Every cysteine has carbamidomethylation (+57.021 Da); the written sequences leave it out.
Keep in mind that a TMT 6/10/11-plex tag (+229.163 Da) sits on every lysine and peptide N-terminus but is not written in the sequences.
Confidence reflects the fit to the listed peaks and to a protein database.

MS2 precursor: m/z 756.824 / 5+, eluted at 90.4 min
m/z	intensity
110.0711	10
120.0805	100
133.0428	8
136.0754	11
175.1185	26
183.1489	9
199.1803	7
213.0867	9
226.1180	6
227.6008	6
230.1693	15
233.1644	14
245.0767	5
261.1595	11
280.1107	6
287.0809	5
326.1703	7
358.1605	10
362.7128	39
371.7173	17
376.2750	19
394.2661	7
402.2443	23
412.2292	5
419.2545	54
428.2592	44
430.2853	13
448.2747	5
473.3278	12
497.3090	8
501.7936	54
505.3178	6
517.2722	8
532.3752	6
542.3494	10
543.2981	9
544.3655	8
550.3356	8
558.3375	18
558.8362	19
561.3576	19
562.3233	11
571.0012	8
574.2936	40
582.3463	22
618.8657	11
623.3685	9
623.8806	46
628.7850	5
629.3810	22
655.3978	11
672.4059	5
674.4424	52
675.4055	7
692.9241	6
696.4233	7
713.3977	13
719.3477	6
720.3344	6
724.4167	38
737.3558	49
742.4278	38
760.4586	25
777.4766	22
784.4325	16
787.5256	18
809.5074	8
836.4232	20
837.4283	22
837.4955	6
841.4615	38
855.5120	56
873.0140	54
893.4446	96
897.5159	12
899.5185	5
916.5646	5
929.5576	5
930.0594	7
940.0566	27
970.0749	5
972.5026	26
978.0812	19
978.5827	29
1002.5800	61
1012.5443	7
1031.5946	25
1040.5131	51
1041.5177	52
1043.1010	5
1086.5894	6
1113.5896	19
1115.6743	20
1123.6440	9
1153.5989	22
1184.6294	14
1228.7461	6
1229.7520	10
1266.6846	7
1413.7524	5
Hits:
- AFLLIEDLTGSCFEPLPQGLLLHELPDRK	99%
Chemical formula: C168[13C]8H281N39[15N]2O48S
Intensity explained: 26%
Bond coverage: 15 of 28
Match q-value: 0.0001
Source protein: Fat storage-inducing transmembrane protein 1 (Fitm1, Q91V79)
Position in protein: 141-169
Observed mass: 3779.084 Da
Residues whose order the peaks leave open: A1-F2, L8-E14, P17-Q18, G19-L20, H23-D27
Marked peaks:
immonium H: 110.0711
immonium F: 120.0805
immonium C(cam): 133.0428
whole tag: 230.1693
int. LPD: 326.1703
int. IED: 358.1605
y1: 376.2750
b2: 448.2747
y2: 532.3752
b3: 561.3576
y7++: 562.3233
y13+++: 582.3463
y8++: 618.8657
b4: 674.4424
y9++: 675.4055
y11++: 760.4586
b5: 787.5256
y13++: 873.0140
b6: 916.5646
y14++: 929.5576
y14++ 13C: 930.0594
y15++: 978.0812
y15++ 13C: 978.5827
b7: 1031.5946
y7: 1123.6440
Probable second peptide in the scan: VTPQSLFILFGVYGDVQR, charge 3, m/z 756.76; its peaks: y1 175.1185, y3 402.2443, b2 430.2853, y4 517.2722, y5 574.2936, b4 655.3978, y6 737.3558, b5 742.4278, y7 836.4232, b6 855.5120, y8 893.4446, b7 1002.5800, y9 1040.5131, y10 1153.5989, b9 1228.7461, y11 1266.6846, y12 1413.7524

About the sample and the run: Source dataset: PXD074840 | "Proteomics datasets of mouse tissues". The material is from Mus musculus. Sample details: strain: C57BL/6N; sex: male and female mixed in TMT set. The proteins underwent trypsin digestion. Spectra from Orbitrap Exploris 240, fragmentation method HCD.